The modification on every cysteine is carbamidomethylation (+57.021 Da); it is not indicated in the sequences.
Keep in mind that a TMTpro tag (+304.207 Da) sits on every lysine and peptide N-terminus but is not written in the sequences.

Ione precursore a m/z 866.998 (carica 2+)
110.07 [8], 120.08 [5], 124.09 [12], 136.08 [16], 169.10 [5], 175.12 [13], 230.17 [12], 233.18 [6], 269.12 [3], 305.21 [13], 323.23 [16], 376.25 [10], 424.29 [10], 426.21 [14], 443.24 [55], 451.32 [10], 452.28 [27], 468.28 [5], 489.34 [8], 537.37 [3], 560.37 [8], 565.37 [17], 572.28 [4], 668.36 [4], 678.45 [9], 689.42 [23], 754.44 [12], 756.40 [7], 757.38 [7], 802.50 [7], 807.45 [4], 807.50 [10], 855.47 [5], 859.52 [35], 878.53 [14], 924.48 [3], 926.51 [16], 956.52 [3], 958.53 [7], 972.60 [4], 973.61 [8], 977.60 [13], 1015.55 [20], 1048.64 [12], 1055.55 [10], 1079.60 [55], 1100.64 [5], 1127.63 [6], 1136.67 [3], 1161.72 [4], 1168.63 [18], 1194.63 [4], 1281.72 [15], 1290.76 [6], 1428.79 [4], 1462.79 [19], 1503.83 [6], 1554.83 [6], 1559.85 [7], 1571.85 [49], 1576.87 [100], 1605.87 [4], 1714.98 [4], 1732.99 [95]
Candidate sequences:
#1 FILEAVAIEPGNR (high)
Elemental formula: C73[13C]7H130N18[15N]2O22 | Share of listed intensity explained: 43% | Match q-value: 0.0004 | Protein: Huntingtin (HTT, A0A9F5J5A1) | Taxon: Python bivittatus | Neutral mass: 1731.981 Da
Ion assignments: 120.08 -> imm. F; 175.12 -> y1; 269.12 -> internal PGN; 305.21 -> whole tag; 424.29 -> a1; 426.21 -> y4-NH3; 443.24 -> y4; 452.28 -> b1; 537.37 -> a2; 565.37 -> b2; 572.28 -> y5; 678.45 -> b3; 756.40 -> y7; 807.50 -> b4; 855.47 -> y8; 878.53 -> b5; 926.51 -> y9; 977.60 -> b6; 1048.64 -> b7; 1055.55 -> y10; 1161.72 -> b8; 1168.63 -> y11; 1281.72 -> y12; 1290.76 -> b9; 1732.99 -> parent

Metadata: The biological material was derived from Python bivittatus. Conditions of this sample: material: heart ventricle tissue; mixed: pooled feeding timepoints (TMT multiplex). The protein sample was treated with trypsin for digestion. MS/MS acquired on Q Exactive HF-X. Note that fragments of known charge are reported as if singly charged.